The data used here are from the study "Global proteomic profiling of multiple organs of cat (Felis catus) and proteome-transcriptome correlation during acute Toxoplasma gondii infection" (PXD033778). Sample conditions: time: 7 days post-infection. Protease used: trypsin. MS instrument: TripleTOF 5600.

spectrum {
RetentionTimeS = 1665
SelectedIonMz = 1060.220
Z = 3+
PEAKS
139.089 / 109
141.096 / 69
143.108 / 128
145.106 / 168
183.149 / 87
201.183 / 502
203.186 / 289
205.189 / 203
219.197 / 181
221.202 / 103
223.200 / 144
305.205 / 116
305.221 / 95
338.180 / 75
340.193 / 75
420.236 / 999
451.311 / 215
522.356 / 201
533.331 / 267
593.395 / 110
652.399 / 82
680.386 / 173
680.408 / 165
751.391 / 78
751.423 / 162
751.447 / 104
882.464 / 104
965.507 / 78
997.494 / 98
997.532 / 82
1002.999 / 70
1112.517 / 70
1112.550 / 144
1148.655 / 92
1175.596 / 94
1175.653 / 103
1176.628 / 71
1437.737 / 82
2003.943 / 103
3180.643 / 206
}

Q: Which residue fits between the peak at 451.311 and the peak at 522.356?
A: A residue mass of 71.037, that of alanine (A), matches the observed gap of 71.045.

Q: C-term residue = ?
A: The residue is lysine (K).

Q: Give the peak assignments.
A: {"y1": 451.31, "y2": 522.36, "y3": 593.40, "y6": 965.51, "y8": 1175.65, "b1": 420.24, "b2": 533.33, "b3": 680.39, "b4": 751.42, "b5": 882.46, "b6": 997.49, "b7": 1112.52, "b12": 2003.94, "a3": 652.40}

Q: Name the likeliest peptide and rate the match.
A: (+304.21)-DIFAMDDK(+304.21)SENEPIENEAAK(+304.21)
Match confidence: 99%

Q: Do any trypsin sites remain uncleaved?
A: Yes, 1; the enzyme did not cut after K8.

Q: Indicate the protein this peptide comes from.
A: Succinate--CoA ligase [ADP-forming] subunit beta, mitochondrial (SUCLG2, A0ABI7W6B3), residues 272 to 291.